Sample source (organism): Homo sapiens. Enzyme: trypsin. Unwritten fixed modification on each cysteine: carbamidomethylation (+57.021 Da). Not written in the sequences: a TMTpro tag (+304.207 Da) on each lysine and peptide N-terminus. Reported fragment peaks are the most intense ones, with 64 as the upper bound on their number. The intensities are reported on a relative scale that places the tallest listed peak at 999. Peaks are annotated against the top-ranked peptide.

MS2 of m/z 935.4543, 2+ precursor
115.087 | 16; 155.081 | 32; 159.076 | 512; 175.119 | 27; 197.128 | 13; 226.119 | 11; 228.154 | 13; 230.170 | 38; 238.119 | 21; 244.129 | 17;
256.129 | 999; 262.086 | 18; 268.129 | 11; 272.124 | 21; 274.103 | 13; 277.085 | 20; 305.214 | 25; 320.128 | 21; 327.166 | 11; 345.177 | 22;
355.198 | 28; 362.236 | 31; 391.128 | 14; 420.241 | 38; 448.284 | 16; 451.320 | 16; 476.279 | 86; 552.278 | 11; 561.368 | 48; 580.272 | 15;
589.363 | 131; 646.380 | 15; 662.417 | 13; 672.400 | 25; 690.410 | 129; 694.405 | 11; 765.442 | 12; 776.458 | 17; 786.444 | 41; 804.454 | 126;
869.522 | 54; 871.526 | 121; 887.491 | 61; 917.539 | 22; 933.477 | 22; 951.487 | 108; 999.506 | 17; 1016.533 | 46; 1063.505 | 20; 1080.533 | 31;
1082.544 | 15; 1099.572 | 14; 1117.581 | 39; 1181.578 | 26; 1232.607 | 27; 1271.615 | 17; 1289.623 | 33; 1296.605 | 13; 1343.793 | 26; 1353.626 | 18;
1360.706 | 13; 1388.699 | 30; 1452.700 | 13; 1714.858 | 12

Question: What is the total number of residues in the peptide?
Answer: 15 residues.

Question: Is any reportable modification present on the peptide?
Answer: Yes (oxidation on M6 and oxidation on M15).

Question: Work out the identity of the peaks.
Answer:
| m/z | ion |
|---|---|
| 159.076 | y2-CH4SO |
| 256.129 | y3-CH4SO |
| 305.214 | cleaved tag |
| 320.128 | y3 |
| 355.198 | y4-CH4SO |
| 362.236 | b1 |
| 391.128 | int(NM(ox)E) |
| 448.284 | a2 |
| 476.279 | b2 |
| 561.368 | a3 |
| 589.363 | b3 |
| 662.417 | a4 |
| 672.400 | b4-H2O |
| 690.410 | b4 |
| 776.458 | a5 |
| 786.444 | b5-H2O |
| 804.454 | b5 |
| 887.491 | b6-CH4SO |
| 933.477 | b6-H2O |
| 951.487 | b6 |
| 1016.533 | b7-CH4SO |
| 1063.505 | b7-NH3 |
| 1080.533 | b7 |
| 1117.581 | b8-CH4SO |
| 1181.578 | b8 |

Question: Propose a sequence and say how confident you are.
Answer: GNLTNM(ox)ETNGVVPGM(ox)
Certainty: 0.85
Not ruled out: GNLTNM(ox)ETNGVVP(ox)GM (0.15)

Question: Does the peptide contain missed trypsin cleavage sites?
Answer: Count: 0.

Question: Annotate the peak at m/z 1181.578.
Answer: m/z 1181.578, ion b8, the first 8 residues (GNLTNMET), charge 1+.